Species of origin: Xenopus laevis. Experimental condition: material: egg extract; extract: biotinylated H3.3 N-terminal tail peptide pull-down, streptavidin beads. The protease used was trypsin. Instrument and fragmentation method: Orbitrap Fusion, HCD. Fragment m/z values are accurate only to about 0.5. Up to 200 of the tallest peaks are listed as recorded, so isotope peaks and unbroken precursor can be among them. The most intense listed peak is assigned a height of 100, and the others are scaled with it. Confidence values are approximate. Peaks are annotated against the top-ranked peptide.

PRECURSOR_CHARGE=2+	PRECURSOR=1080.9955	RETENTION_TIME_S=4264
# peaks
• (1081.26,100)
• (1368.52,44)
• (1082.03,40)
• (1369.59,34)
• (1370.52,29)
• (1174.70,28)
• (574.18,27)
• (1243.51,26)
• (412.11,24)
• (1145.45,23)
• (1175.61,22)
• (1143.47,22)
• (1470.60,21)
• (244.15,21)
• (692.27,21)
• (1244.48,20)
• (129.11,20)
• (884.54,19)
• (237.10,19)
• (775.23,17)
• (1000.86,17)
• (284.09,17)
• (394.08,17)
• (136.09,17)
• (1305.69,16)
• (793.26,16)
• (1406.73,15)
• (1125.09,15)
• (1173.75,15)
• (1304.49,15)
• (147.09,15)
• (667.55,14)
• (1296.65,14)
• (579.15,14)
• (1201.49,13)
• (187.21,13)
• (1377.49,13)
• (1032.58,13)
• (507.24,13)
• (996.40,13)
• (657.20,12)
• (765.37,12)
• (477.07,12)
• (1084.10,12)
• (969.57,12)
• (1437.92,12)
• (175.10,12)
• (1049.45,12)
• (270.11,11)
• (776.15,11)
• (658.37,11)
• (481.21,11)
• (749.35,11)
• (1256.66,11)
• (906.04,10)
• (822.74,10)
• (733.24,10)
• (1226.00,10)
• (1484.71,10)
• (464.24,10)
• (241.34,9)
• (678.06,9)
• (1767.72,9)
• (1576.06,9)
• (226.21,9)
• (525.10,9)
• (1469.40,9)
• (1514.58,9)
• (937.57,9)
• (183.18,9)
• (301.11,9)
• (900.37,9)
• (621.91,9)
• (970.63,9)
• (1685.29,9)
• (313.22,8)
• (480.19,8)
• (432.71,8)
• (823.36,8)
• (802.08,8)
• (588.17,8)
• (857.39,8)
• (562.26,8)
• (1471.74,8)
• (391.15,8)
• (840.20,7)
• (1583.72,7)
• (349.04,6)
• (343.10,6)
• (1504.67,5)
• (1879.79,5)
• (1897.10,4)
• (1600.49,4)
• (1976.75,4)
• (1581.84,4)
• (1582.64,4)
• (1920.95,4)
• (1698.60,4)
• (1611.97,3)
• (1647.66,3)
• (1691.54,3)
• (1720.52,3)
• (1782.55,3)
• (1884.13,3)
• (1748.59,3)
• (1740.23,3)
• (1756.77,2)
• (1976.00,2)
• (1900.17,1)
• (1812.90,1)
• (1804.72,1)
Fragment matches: y1 +K (147.09), y2 +P (244.15), y12 (1368.52), y13 +T (1469.40), y16 +DDI (1812.90), y17 +Y (1976.00), b3 +GKY (349.04), b4 +D (464.24), b5 +D (579.15), b6 +I (692.27), b7 +T (793.26), b13^2 (733.24), y1-18 (129.11), y2-18 (226.21), b5-17 (562.26), b7-18 (775.23), a7 or y7-18 (765.37), imm(Y) (136.09), b7-18 isotope (776.15), y12 isotope (1369.59)
First choice: GKYDDITPEDIMSAAM(ox)YPK
Confidence: 80%
Also possible: GKYDDITPEDIM(ox)SAAMYPK, 10%
The doubt is over which residue is modified.
Source protein: Pyruvate carboxylase (pc.L, A0A974D4L2)
Residues: 996-1014
Observed mass: 2159.976 Da